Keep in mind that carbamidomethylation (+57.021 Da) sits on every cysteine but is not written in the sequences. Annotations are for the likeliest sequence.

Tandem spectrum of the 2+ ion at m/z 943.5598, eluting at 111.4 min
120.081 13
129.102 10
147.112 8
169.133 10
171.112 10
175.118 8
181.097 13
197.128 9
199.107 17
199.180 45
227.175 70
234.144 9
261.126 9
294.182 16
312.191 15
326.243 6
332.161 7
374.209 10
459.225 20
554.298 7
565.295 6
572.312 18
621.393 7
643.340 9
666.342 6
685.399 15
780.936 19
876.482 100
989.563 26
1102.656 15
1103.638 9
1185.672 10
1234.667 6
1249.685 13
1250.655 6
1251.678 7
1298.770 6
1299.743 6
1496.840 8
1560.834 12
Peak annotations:
* 129.10 = y1-H2O
* 147.11 = y1
* 169.13 = VP-CO internal
* 171.11 = PT-CO internal
* 181.10 = PT-H2O internal
* 197.13 = VP internal
* 199.11 = PT internal
* 199.18 = a2
* 227.18 = b2
* 234.14 = y2
* 261.13 = IM[+15.9949] internal
* 294.18 = PTI-H2O internal
* 312.19 = PTI internal
* 326.24 = b3
* 332.16 = W[+31.9898]L internal
* 374.21 = IM[+15.9949]L internal
* 459.23 = PTIM[+15.9949] internal
* 565.30 = y4
* 572.31 = PTIM[+15.9949]L internal
* 643.34 = PLTW[+31.9898]L internal
* 666.34 = y5
* 685.40 = PTIM[+15.9949]LL internal
* 780.94 = y13^2
* 876.48 = y7
* 989.56 = y8
* 1102.66 = y9
* 1249.69 = y10
* 1298.77 = y11-CH4SO
ID: LIVPTIM[+15.9949]LLPLTW[+31.9898]LSK
Conf.: very likely, 90%
Calculated mass: 1885.0998 Da | Error: +2.8 ppm | Share of listed intensity explained: 84% | Cleavages seen: 10 of 15 | Measured neutral mass: 1885.105 Da

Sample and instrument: Derived from Homo sapiens. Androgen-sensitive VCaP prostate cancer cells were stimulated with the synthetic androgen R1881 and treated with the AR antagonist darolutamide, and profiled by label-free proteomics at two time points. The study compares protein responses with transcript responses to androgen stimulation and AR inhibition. The sample: strain: VCaP; material: prostate cancer cell line. Protease used: trypsin. Fragmentation: HCD; instrument: Q Exactive Plus.